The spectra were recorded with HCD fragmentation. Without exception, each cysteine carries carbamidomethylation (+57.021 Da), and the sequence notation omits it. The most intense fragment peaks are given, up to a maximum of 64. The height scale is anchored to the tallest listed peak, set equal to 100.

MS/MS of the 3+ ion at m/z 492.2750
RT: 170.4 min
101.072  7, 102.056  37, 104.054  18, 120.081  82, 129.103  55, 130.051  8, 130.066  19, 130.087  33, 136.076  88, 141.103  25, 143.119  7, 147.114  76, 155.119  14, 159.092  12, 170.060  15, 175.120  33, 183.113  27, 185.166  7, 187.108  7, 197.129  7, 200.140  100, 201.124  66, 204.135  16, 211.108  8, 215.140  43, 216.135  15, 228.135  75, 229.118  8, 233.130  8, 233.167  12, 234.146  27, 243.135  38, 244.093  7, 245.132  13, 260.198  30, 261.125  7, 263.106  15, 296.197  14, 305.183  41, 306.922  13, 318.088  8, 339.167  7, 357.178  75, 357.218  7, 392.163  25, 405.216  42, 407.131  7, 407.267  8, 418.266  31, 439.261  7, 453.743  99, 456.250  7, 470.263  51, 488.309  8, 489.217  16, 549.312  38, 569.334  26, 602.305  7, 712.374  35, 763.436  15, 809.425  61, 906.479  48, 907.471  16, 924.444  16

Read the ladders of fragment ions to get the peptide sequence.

With a charge of 3+, the precursor at m/z 492.2750 amounts to 1473.803 Da as a neutral molecule.

y series from the C-terminal end, starting value H2O + H+ (19.018):
y1 147.114: +128.096 = K
y2 234.146: +87.032 = S
y3 305.183: +71.037 = A
y4 418.266: +113.083 = L/I
y5 549.312: +131.046 = M
y6 712.374: +163.062 = Y
y7 809.425: +97.051 = P
y8 906.479: +97.054 = P
Final y -> MH+: 568.33 = a stretch of undetermined residues

Stepping through the b ions from the N-terminus, beginning from a proton (1.007):
b2 228.135: +227.128 = perhaps A + R, or L/I + N, or Q + V (order unknown)
b3 357.178: +129.043 = E
b4 470.263: +113.085 = L/I
b5 569.334: +99.071 = V
b7 763.436: +194.102 = maybe P + P

Sequence with mass gaps: <227.128>ELVPPYMLASK. Leu and Ile weigh the same, so both are written L.

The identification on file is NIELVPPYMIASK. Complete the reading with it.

- NI: calculated 227.127, observed 227.128
Total: 1473.790 Da calculated, 1473.803 Da from the precursor.

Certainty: 99%
Annotated peaks:
147.11	y1+
234.15	y2+
305.18	y3+
418.27	y4+
549.31	y5+
712.37	y6+
809.43	y7+
405.22	y7++
906.48	y8+
453.74	y8++
228.14	b2+
357.18	b3+
470.26	b4+
569.33	b5+
763.44	b7+
129.10	y1-H2O+
130.09	y1-NH3+
216.14	y2-H2O+
201.12	y4-NH3++
211.11	b2-NH3+
339.17	b3-H2O+
200.14	a2+
197.13	internal VP
215.14	internal IE-CO
233.13	internal PY-CO
243.14	internal IE
245.13	internal MI
261.13	internal PY
392.16	internal PYM
407.27	internal LVPP
489.22	internal PPYM
602.31	internal PPYMI
102.06	E immonium
104.05	M immonium
136.08	Y immonium